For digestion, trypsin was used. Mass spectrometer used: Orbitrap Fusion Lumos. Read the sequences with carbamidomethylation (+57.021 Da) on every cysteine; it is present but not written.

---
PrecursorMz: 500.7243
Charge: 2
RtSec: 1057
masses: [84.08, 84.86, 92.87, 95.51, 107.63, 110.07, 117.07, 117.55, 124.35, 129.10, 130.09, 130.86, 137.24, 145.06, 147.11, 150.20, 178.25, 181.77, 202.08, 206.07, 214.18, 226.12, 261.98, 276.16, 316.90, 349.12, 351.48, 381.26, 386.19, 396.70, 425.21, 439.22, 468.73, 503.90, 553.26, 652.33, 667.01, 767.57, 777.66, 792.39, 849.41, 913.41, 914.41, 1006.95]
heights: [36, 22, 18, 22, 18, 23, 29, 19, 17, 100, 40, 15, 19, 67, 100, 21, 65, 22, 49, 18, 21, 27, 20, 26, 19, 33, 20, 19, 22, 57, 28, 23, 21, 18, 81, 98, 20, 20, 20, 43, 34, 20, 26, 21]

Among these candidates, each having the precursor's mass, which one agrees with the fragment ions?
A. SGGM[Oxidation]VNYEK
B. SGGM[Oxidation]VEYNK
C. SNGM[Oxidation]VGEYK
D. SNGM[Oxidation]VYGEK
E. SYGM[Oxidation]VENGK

Best fit: A

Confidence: 0.99
Assigned peaks:
| m/z | ion |
|---|---|
| 84.08 | imm(K-NH3) |
| 117.07 | a2 |
| 129.10 | y1-H2O |
| 130.09 | y1-NH3 |
| 145.06 | b2 |
| 147.11 | y1 |
| 202.08 | b3 |
| 276.16 | y2 |
| 349.12 | b4 |
| 439.22 | y3 |
| 468.73 | p-CH4SO++ |
| 553.26 | y4 |
| 652.33 | y5 |
| 792.39 | y7-CH4SO |
| 849.41 | y8-CH4SO |
| 913.41 | y8 |